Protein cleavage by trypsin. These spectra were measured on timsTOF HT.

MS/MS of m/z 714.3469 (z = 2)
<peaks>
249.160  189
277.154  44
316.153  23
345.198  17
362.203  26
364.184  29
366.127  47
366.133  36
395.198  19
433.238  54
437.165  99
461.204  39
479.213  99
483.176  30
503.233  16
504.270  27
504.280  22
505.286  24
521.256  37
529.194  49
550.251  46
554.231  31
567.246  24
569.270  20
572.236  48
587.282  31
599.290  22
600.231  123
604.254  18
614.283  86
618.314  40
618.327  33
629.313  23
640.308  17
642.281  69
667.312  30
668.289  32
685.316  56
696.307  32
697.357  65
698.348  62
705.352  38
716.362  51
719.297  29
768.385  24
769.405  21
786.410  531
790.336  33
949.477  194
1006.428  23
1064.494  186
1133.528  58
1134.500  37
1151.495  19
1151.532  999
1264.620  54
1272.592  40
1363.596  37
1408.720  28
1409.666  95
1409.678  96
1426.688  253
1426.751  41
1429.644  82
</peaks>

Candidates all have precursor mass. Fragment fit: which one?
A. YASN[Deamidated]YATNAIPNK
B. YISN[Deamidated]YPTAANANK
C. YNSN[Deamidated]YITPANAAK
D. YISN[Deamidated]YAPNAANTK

The answer is D. b and y ions that find a matching peak: 3 for A, 9 for B, 1 for C and 13 for D.

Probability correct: 0.99
Ions assigned: 249.160 a2 | 277.154 b2 | 316.153 ISN[Deamidated] internal | 362.203 y3 | 364.184 b3 | 366.127 SN[Deamidated]Y internal | 433.238 y4 | 437.165 SN[Deamidated]YA internal | 461.204 b4-18 | 479.213 b4 | 504.280 y5 | 569.270 PNAANT internal | 614.283 a5 | 618.327 y6 | 642.281 b5 | 697.357 y7-18 | 698.348 y7-17 | 705.352 p-18(2+) | 768.385 y8-18 | 786.410 y8 | 949.477 y9 | 1064.494 y10 | 1133.528 y11-18 | 1134.500 y11-17 | 1151.532 y11 | 1264.620 y12